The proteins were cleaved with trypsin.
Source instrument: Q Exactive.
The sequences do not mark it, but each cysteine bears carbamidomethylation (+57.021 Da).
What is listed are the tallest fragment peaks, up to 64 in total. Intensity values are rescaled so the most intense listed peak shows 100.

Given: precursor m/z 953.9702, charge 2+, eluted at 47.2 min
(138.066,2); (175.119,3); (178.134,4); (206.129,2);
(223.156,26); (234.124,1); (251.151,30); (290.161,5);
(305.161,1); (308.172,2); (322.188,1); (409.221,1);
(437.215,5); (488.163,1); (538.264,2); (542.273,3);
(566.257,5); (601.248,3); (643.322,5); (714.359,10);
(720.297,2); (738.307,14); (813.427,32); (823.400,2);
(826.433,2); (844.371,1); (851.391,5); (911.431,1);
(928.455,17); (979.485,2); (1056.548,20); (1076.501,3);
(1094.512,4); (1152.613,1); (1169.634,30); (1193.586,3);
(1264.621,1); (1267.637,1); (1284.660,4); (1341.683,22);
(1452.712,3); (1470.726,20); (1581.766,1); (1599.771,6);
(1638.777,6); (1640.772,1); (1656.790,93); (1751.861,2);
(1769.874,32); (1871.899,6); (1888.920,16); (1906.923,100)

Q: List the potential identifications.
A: HLGEEGDIKDVATGYFR - 0.99

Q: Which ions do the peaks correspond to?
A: y1 at 175.12, a2 at 223.16, b2 at 251.15, b3-H2O at 290.16, y2-NH3 at 305.16, b3 at 308.17, y2 at 322.19, a4 at 409.22, b4 at 437.22, a5 at 538.26, y4 at 542.27, b5 at 566.26, y5 at 643.32, y6 at 714.36, b7-H2O at 720.30, b7 at 738.31, y7 at 813.43, a8 at 823.40, b8 at 851.39, y8-NH3 at 911.43, y8 at 928.46, b9 at 979.49, y9 at 1056.55, b10-H2O at 1076.50, b10 at 1094.51, y10-NH3 at 1152.61, y10 at 1169.63, b11 at 1193.59, b12 at 1264.62, y11-NH3 at 1267.64, y11 at 1284.66, y12 at 1341.68, y13-H2O at 1452.71, y13 at 1470.73, y14-H2O at 1581.77, y14 at 1599.77, y15-H2O at 1638.78, y15 at 1656.79, y16-H2O at 1751.86, y16 at 1769.87, precursor at 1906.92

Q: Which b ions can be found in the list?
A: b2, b3, b4, b5, b7, b8, b9, b10, b11 and b12.

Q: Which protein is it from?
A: Large ribosomal subunit protein bL9 (rplI, A0A0B7GV99, Treponema phagedenis), residues 11 to 27.

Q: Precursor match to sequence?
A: Expected m/z 953.9683; deviation +2.0 ppm.

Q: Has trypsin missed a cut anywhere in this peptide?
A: Total missed: 1 (after K9).